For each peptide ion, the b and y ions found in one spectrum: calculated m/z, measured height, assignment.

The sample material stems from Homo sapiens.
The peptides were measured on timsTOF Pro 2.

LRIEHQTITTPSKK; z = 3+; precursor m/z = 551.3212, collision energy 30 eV
275.208 [32] "y2"
325.193 [29] "b5++"
389.222 [37] "b6++"
439.746 [100] "b7++"
459.293 [63] "y4"
496.288 [58] "b8++"
512.319 [36] "b4"
546.812 [51] "b9++"
560.340 [17] "y5"
570.822 [45] "y10++"
635.344 [61] "y11++"
649.378 [32] "b5"
661.388 [11] "y6"
774.472 [31] "y7"
777.437 [42] "b6"
875.520 [86] "y8"
991.568 [28] "b8"
1092.616 [37] "b9"
1193.664 [22] "b10"

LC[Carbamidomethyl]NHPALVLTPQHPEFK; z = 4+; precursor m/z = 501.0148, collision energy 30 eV
294.181 [61] "y2"
441.727 [72] "y7++"
492.251 [37] "y8++"
520.277 [36] "y4"
525.224 [66] "b4"
657.336 [43] "y5"
693.314 [100] "b6"
741.388 [41] "b13++"
882.447 [62] "y7"
905.466 [5] "b8"
983.495 [42] "y8"
1096.579 [17] "y9"

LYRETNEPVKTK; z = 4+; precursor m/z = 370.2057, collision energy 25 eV
248.160 [25] "y2"
286.692 [30] "y5++"
376.255 [28] "y3"
433.256 [25] "b3"
475.324 [54] "y4"
502.246 [17] "b8++"
523.280 [22] "y9++"
562.298 [23] "b4"
572.377 [100] "y5"
615.828 [26] "b10++"
663.346 [15] "b5"
666.351 [9] "b11++"
701.419 [13] "y6"
777.389 [45] "b6"
906.432 [15] "b7"
916.510 [28] "y8"

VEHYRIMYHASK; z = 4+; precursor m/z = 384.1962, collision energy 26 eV
399.716 [66] "b6++"
442.241 [67] "y4"
503.269 [42] "y8++"
584.800 [100] "y9++"
605.304 [60] "y5"
736.345 [28] "y6"
798.426 [38] "b6"
849.429 [55] "y7"

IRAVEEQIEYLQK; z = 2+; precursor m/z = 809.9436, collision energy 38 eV
275.171 [49] "y2"
388.255 [40] "y3"
551.319 [49] "y4"
569.341 [100] "b5"
680.361 [14] "y5"
698.383 [79] "b6"
826.442 [42] "b7"
939.526 [46] "b8"
1050.547 [60] "y8"
1068.568 [35] "b9"
1179.589 [48] "y9"
1231.632 [41] "b10"
1344.716 [27] "b11"
1349.695 [40] "y11"

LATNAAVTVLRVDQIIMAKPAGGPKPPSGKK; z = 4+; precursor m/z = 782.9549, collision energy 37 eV
286.176 [56] "b3"
332.229 [61] "y3"
471.256 [17] "b5"
542.293 [27] "b6"
560.827 [51] "y12++"
605.369 [42] "b12++"
613.367 [41] "y6"
624.875 [18] "y13++"
641.362 [20] "b7"
662.883 [36] "b13++"
725.914 [52] "y15++"
726.912 [38] "b14++"
782.456 [42] "y16++"
783.454 [100] "b15++"
838.515 [24] "y8"
839.996 [34] "b16++"
952.557 [21] "y10"
960.540 [32] "y19++"
1023.595 [43] "y11"
1053.609 [14] "b20++"
1120.647 [62] "y12"
1248.742 [26] "y13"
1319.779 [34] "y14"
1450.820 [10] "y15"

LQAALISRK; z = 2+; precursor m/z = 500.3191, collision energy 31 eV
242.150 [32] "b2"
303.214 [41] "y2"
313.187 [22] "b3"
503.330 [24] "y4"
616.414 [34] "y5"
687.451 [44] "y6"
697.424 [31] "b7"
758.488 [59] "y7"
886.547 [100] "y8"